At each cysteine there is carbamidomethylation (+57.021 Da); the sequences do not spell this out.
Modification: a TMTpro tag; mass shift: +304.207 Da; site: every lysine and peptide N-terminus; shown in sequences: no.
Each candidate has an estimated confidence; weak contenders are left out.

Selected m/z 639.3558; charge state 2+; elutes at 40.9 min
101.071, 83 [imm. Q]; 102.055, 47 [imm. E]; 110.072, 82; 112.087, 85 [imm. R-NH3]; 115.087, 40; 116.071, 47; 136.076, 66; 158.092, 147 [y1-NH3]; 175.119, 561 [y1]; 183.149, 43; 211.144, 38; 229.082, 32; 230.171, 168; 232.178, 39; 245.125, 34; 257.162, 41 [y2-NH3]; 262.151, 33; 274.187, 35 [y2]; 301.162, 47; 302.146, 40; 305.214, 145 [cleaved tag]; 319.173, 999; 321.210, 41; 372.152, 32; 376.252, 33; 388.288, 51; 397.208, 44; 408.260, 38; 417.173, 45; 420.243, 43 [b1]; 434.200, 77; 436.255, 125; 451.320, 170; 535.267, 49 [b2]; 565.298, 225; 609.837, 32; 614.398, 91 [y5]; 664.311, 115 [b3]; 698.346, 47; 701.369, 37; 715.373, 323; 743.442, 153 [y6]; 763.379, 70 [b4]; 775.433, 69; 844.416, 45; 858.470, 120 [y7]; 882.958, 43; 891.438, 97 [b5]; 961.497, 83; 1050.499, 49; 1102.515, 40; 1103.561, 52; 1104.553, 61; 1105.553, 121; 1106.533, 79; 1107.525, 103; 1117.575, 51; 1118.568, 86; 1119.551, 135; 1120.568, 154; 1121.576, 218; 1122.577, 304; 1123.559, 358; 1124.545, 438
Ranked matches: {"DDEVQIVR": "99%"}
Error: +1.8 ppm
Backbone bonds with an ion: 7 of 7
Protein match: Large ribosomal subunit protein uL24z (RPL26A, P51414)
Residues: 52-59
Organism: Arabidopsis thaliana
Order not fixed by the main ion series: none
Probably co-isolated: MEPLADGSR (2+, m/z 640.34): y2 262.151, y3 319.173, y4 434.200, b2 565.298, y7 715.373, b4 775.433, y8 844.416, b6 961.497, b8 1105.553

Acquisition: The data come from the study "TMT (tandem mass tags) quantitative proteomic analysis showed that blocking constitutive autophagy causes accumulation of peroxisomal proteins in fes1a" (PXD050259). Sample source (organism): Arabidopsis thaliana. The sample: material: seedlings; medium: MS solid medium. Protease for the digest: trypsin. Peptides were fragmented with HCD and the spectra were recorded on Q Exactive HF.